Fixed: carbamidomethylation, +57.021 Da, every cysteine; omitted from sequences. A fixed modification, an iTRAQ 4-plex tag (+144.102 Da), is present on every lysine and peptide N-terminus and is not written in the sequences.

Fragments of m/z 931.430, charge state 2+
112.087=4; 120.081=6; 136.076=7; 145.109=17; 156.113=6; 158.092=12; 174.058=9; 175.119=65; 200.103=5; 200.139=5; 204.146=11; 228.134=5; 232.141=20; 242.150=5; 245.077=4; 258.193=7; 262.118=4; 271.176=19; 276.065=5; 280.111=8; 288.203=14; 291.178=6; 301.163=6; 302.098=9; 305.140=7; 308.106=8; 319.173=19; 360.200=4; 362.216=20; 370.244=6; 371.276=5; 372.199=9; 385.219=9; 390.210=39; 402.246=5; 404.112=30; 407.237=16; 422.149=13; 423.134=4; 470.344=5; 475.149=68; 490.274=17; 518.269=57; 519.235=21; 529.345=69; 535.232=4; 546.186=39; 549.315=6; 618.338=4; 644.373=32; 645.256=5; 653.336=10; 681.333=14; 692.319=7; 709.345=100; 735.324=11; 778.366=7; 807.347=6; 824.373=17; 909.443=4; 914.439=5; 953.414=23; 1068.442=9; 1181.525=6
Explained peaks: 175.119 y1 +R, 288.203 y2 +L, 402.246 y3 +N, 549.315 y4 +F, 709.345 y5 +C, 824.373 y6 +N[Deamidated], 953.414 y7 +E, 1068.442 y8 +D, 1181.525 y9 +I, 232.141 b1 +S, 319.173 b2 +S, 390.210 b3 +A, 518.269 b4 +Q, 681.333 b5 +Y, 909.443 b7 +ID, 158.092 y1-NH3, 271.176 y2-NH3, 385.219 y3-NH3, 692.319 y5-NH3, 807.347 y6-NH3, 301.163 b2-H2O, 372.199 b3-H2O, 204.146 a1, 291.178 a2, 362.216 a3, 490.274 a4, 653.336 a5, 200.103 int. AQ, 200.139 int. NL-CO, 228.134 int. NL, 245.077 int. DE, 262.118 int. FN, 276.065 int. N[Deamidated]C, 280.111 int. CF-CO, 308.106 int. CF, 422.149 int. CFN, 423.134 int. N[Deamidated]CF, 535.232 int. CFNL, 112.087 R-NH3 immonium, 120.081 F immonium, 136.076 Y immonium, 145.109 tag ion
Possible sequences:
1) SSAQYIDEN[Deamidated]CFNLR: 99%
Modifications: deamidation on N9; Molecular formula: C76[13C]3H120N21[15N]O28S; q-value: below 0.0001; Species: Mus musculus; Order not fixed by the main ion series: none

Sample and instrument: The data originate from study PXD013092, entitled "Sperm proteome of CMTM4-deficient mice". The sample was sourced from Mus musculus. Conditions of this sample: material: sperm; itraq mix: Cmtm4 knockout and wild type. Protease for the digest: trypsin. The instrument was Q Exactive.